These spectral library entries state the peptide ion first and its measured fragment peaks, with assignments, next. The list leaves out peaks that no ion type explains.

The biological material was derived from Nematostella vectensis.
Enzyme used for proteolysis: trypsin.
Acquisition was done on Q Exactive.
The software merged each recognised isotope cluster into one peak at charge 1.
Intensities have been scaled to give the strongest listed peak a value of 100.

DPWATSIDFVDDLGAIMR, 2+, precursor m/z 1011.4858
    159.092/81 [imm. W]
    213.086/13 [b2]
    284.139/13 [internal PW]
    399.166/57 [b3]
    470.202/46 [b4]
    553.243/9 [b5-H2O]
    571.251/11 [b5]
    640.279/14 [b6-H2O]
    660.389/16 [y6]
    775.415/31 [y7]
    890.446/16 [y8]
    989.500/12 [y9]
    1136.576/14 [y10]
    1251.598/83 [y11]
    1364.689/14 [y12]
    1451.724/78 [y13]
    1552.765/100 [y14]
    1623.797/11 [y15]
Chance of being right: 0.99

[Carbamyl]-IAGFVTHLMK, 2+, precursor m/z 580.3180
    84.081/12 [imm. K-NH3]
    86.097/90 [imm. L/I]
    104.053/4 [imm. M]
    110.072/12 [imm. H]
    120.081/33 [imm. F]
    129.102/100 [a1]
    130.086/9 [y1-NH3]
    147.113/17 [y1]
    157.097/59 [b1]
    183.113/8 [internal VT-H2O]
    201.123/16 [internal VT]
    228.134/23 [b2]
    278.153/8 [y2]
    285.155/25 [b3]
    391.236/6 [y3]
    432.222/4 [b4]
    528.294/7 [y4]
    629.340/23 [y5]
    728.410/23 [y6]
    875.479/9 [y7]
    932.505/39 [y8]
    1003.539/49 [y9]
Chance of being right: 0.90

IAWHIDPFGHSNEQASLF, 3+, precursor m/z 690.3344
    157.133/12 [a2]
    159.092/26 [imm. W]
    166.086/52 [y1]
    173.129/20 [internal SL-CO]
    185.128/16 [b2]
    201.123/47 [internal SL]
    229.118/17 [internal ID]
    279.169/22 [y2]
    480.272/12 [a4]
    508.267/24 [b4]
    621.352/15 [b5]
    736.378/53 [b6]
    878.384/13 [y8-NH3]
    1375.651/17 [b12]
    1504.694/68 [b13]
    1615.734/13 [b14-NH3]
    1632.753/66 [b14]
    1703.790/44 [b15]
    1772.807/100 [b16-H2O]
Chance of being right: 0.99

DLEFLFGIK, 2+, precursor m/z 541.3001
    84.081/3 [imm. K-NH3]
    86.097/44 [imm. L/I]
    88.040/4 [a1]
    102.055/4 [imm. E]
    120.081/9 [imm. F]
    129.103/5 [y1-H2O]
    130.086/3 [y1-NH3]
    147.113/11 [y1]
    201.123/100 [a2]
    229.118/24 [b2]
    260.196/3 [y2]
    261.160/3 [internal FL]
    277.119/3 [internal EF]
    317.218/12 [y3]
    318.181/3 [internal LFG]
    358.160/4 [b3]
    464.287/13 [y4]
    577.368/7 [y5]
    724.439/21 [y6]
    835.466/4 [y7-H2O]
    853.479/20 [y7]
Chance of being right: 0.99